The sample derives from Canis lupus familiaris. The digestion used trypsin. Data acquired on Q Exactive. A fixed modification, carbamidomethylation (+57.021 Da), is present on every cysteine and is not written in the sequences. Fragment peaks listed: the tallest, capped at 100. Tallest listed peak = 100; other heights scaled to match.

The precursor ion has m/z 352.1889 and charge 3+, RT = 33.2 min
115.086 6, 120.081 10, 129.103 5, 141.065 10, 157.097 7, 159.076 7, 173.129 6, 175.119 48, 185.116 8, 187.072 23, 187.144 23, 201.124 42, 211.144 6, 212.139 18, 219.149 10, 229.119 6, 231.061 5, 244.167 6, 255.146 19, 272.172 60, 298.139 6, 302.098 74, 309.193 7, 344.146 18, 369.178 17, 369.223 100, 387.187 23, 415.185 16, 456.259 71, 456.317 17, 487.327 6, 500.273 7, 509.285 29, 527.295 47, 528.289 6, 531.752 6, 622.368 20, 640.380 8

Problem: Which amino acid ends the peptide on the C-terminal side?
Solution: That is arginine (R).

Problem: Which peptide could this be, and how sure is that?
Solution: ADDILASPPR
Match probability: 0.99

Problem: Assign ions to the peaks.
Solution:
  369.223 y3
  302.098 b3
  456.259 y4
  272.172 y2
  175.119 y1
  527.295 y5
  201.124 int(DI-28)
  509.285 y5-18
  387.187 a4
  187.072 b2
  622.368 y6-18
  255.146 y2-17
  344.146 int(DDI)
  415.185 b4
  185.116 y3^2+
  640.380 y6
  159.076 a2
  229.119 int(DI)
  231.061 int(DD)

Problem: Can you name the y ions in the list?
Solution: y1, y2, y3, y4, y5 and y6.

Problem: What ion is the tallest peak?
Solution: The ion y3 gives the peak at m/z 369.223; it corresponds to the last 3 residues (PPR), charge 1+.

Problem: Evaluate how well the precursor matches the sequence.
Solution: The theoretical m/z is 352.1891, which gives an error of -0.6 ppm.